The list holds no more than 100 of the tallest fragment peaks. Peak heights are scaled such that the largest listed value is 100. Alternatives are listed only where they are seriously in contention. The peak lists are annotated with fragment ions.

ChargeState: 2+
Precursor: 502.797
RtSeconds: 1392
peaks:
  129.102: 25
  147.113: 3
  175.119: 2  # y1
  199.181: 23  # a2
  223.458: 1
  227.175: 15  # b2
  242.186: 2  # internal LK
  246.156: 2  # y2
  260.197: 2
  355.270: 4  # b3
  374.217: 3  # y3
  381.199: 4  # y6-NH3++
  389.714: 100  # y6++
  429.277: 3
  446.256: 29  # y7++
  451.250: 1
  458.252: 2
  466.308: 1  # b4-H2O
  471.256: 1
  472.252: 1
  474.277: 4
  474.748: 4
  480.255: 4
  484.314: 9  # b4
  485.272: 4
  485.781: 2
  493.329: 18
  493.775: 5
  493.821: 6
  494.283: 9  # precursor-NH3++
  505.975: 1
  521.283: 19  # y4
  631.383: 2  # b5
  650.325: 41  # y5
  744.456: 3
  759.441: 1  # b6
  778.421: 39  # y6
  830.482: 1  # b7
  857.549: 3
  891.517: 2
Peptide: LLKEFQAR (prob. 0.99)
Modified residues: none | Molecular formula: C46H77N13O12 | Theoretical neutral mass: 1003.5815 Da | Intensity explained: 77% | Bond coverage: 7 of 7 | Observed mass: 1003.579 Da | Stretches of unproven order: none

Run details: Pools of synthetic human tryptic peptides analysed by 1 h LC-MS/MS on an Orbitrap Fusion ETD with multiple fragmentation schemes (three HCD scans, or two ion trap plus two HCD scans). Sample details: run type: standard. Precursors were fragmented using HCD. Sample: chemically synthesised peptides.